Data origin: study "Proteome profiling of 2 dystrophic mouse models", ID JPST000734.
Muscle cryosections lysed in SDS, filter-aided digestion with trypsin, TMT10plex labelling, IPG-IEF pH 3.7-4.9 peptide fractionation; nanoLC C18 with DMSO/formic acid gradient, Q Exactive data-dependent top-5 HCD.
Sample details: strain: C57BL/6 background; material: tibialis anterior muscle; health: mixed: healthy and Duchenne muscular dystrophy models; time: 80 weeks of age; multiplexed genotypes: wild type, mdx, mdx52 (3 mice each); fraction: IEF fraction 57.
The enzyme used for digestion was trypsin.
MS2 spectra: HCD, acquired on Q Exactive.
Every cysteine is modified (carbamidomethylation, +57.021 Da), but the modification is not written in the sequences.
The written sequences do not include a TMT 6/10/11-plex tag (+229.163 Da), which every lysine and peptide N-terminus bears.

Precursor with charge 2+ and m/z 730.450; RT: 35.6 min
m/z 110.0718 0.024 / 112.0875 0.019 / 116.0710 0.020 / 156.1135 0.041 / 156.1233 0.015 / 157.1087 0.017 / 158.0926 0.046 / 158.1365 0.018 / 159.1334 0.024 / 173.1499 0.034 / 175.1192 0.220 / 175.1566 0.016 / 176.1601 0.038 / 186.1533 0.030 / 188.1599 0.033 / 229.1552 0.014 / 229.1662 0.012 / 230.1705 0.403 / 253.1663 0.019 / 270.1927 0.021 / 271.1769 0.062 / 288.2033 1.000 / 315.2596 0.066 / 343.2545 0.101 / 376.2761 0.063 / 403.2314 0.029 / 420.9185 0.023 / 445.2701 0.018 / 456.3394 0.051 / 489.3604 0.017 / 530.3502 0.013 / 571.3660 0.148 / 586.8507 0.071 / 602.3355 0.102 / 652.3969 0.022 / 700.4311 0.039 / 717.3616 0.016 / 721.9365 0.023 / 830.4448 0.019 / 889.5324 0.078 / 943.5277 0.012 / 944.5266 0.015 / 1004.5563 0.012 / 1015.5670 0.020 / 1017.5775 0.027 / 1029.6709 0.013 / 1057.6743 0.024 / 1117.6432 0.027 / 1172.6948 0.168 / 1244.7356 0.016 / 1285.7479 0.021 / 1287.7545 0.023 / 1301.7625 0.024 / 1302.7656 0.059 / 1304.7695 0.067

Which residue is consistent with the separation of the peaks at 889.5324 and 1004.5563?
Observed 115.0239, residue mass 115.0269, matched to aspartate (D).

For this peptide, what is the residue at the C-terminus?
R (arginine).

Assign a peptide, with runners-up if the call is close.
IIDKEDLR
Confidence in the match: 99%

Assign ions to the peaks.
112.0875 = imm(R-NH3); 157.1087 = y1-H2O; 158.0926 = y1-NH3; 175.1192 = y1; 230.1705 = tag ion; 270.1927 = y2-H2O; 271.1769 = y2-NH3; 288.2033 = y2; 315.2596 = a1; 343.2545 = b1; 403.2314 = y3; 445.2701 = y5++; 456.3394 = b2; 571.3660 = b3; 586.8507 = b6++; 602.3355 = internal DKE; 717.3616 = internal DKED; 721.9365 = p-NH3++; 889.5324 = y5; 1004.5563 = y6; 1029.6709 = a5; 1057.6743 = b5; 1117.6432 = y7; 1172.6948 = b6

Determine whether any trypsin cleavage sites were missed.
1 left uncut: after K4.

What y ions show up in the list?
y1, y2, y3, y5, y6 and y7.